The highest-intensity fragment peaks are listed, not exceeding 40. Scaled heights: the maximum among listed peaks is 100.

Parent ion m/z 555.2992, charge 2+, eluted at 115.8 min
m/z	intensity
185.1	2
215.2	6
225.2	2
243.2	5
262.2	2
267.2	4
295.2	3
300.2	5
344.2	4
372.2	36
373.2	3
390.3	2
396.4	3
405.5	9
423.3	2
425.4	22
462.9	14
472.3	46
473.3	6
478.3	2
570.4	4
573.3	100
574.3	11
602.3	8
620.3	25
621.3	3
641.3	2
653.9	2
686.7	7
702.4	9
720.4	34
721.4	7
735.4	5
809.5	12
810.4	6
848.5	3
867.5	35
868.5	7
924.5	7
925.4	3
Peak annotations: 262.2 = y2 +DK; 472.3 = y4 +PL; 573.3 = y5 +T; 720.4 = y6 +F; 867.5 = y7 +F; 243.2 = b2 +EI; 390.3 = b3 +F; 735.4 = b6 +FTP; 848.5 = b7 +L; 702.4 = y6-H2O; 425.4 = y7-H2O++; 225.2 = b2-H2O; 372.2 = b3-H2O; 620.3 = b5-H2O; 215.2 = a2; 373.2 = b3-H2O iso1; 473.3 = y4 iso1; 574.3 = y5 iso1; 621.3 = b5-H2O iso1; 721.4 = y6 iso1; 868.5 = y7 iso1
Candidates, best first:
  EIFFTPLDK - firm
Elemental formula: C54H80N10O15 | Monoisotopic mass: 1108.5805 Da | Explained intensity: 79% | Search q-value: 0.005 | Protein's organism: Bdellovibrio bacteriovorus

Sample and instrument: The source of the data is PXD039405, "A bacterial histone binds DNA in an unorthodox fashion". Sample conditions: organism: Bdellovibrio bacteriovorus; material: cells; extract: sucrose gradient top fraction (soluble cytosolic proteins); method: LTQ Orbitrap Velos, CID, 120 min stepped gradient. Proteolysis was carried out with trypsin. The method of fragmentation was CID. Fragment m/z values are accurate only to about 0.5.